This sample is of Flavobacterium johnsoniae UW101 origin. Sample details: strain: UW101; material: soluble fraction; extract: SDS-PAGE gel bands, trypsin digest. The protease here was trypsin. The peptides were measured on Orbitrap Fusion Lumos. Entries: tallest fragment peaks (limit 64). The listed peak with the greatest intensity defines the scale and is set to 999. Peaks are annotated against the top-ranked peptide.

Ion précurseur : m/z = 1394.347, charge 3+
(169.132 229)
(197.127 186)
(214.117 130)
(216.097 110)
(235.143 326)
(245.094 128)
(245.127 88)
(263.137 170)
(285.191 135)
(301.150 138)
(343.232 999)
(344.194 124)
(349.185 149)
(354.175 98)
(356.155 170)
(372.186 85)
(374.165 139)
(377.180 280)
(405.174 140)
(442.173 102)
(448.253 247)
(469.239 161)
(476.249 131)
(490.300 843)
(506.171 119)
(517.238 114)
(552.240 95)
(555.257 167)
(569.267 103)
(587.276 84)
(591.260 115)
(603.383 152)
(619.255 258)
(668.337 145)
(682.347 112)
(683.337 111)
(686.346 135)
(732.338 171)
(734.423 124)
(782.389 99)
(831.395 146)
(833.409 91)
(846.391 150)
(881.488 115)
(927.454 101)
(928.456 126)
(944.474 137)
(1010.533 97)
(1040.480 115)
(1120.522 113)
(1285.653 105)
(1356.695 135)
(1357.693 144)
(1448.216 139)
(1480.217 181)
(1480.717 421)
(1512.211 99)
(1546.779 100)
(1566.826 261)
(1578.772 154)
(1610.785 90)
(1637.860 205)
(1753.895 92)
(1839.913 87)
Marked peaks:
343.23: y3 +PVK
490.30: y4 +F
603.38: y5 +I
734.42: y6 +M
881.49: y7 +F
1010.53: y8 +E
1285.65: y10 +FQ
1356.70: y11 +A
1566.83: y13 +PI
1637.86: y14 +A
1839.91: y16 +SD
1512.21: y27 2+
263.14: b2 +YV
377.18: b4 +GG
476.25: b5 +V
1480.22: y27-CH4SO 2+
245.13: b2-H2O
831.40: b9-H2O
944.47: b10-H2O
235.14: a2
349.19: a4
448.25: a5
169.13: PV-CO internal
197.13: PV internal
214.12: VGG internal
216.10: NT internal
245.09: PM[Oxidation] internal
301.15: GGVS internal
344.19: FPV internal
372.19: VSAN internal
374.17: SANT internal
405.17: FQE internal
506.17: PM[Oxidation]M[Oxidation]N internal
552.24: FQEF internal
619.26: PM[Oxidation]M[Oxidation]NI internal
686.35: PIAFQE internal
732.34: PM[Oxidation]M[Oxidation]NII internal
1357.69: y11 isotope
1480.72: y27-CH4SO 2+ isotope
Leading candidate: YVGGVSANTLPVPM[Oxidation]M[Oxidation]NIINGGSHSDAPIAFQEFMIFPVK
Estimated confidence: probable
Next best: nothing close
Molecular formula: C189H290N46O55S3 | Monoisotopic mass: 4180.0472 Da | Explained intensity: 72% | Bond coverage: 15 of 38 | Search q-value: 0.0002 | Source protein: Enolase (eno, A5FN12) | Organism: Flavobacterium johnsoniae | Residues the ladder does not order: Y1-V2, S6-V12, P13-H23, S24-D25, P27-I28, F30-Q31, P37-K39